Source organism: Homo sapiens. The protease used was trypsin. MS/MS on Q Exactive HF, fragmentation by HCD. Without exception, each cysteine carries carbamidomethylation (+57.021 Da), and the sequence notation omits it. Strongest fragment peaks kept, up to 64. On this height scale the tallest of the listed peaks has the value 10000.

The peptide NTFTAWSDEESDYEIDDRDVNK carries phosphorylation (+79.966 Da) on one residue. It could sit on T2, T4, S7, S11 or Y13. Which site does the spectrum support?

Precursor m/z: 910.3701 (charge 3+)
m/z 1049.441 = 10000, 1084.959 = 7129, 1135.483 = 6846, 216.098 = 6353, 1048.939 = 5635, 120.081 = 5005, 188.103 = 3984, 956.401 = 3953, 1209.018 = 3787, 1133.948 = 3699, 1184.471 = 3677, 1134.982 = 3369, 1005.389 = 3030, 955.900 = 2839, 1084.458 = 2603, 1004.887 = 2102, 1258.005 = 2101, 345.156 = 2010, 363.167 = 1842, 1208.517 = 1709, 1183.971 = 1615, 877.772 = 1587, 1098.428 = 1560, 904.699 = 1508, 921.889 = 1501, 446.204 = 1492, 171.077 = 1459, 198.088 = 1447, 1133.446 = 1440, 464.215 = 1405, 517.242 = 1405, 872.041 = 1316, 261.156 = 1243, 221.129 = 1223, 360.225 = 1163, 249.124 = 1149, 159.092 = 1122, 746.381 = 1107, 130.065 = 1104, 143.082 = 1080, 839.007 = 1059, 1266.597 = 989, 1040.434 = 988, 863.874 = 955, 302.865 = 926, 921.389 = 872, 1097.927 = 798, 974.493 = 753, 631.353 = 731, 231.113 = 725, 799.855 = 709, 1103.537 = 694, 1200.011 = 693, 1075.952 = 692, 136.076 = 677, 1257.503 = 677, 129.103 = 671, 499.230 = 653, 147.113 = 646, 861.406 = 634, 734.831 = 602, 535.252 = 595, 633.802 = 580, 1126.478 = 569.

NTFTAWS[Phospho]DEESDYEIDDRDVNK, modified at S7. The observation of b4 at 464.215, y16 2+ at 1004.887 and y18 2+ at 1133.446 is consistent with S7 and inconsistent with T4. Agreement with y12 2+ at 734.831, y14 2+ at 863.874 and y15 2+ at 921.389 is found for S7 but not for S11. ion(s): b2 at 216.098, b3 at 363.167 and y16 2+ at 1004.887 | fits: S7 | does not fit: T2.

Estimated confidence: very strong
Fragment annotation:
120.081	F immonium
129.103	y1-H2O
136.076	Y immonium
147.113	y1
159.092	W immonium
188.103	a2
198.088	b2-H2O
216.098	b2
221.129	internal-TF-CO
231.113	internal-TF-H2O
249.124	internal-TF
261.156	y2
345.156	b3-H2O
360.225	y3
363.167	b3
446.204	b4-H2O
464.215	b4
517.242	b5-H2O
535.252	b5
631.353	y5
633.802	y10 2+
734.831	y12 2+
746.381	y6
861.406	y7
863.874	y14 2+
904.699	parent-NH3 3+
921.389	y15 2+
921.889	y15 2+ isotope
955.900	y16-H3PO4 2+
956.401	y16-H3PO4 2+ isotope
974.493	y8
1004.887	y16 2+
1005.389	y16 2+ isotope
1048.939	y17-H3PO4 2+
1049.441	y17-H3PO4 2+ isotope
1084.458	y18-H3PO4 2+
1097.927	y17 2+
1098.428	y17 2+ isotope
1103.537	y9
1133.446	y18 2+
1133.948	y18 2+ isotope
1134.982	y19-H3PO4 2+
1135.483	y19-H3PO4 2+ isotope
1183.971	y19 2+
1184.471	y19 2+ isotope
1208.517	y20-H3PO4 2+
1209.018	y20-H3PO4 2+ isotope
1257.503	y20 2+
1266.597	y10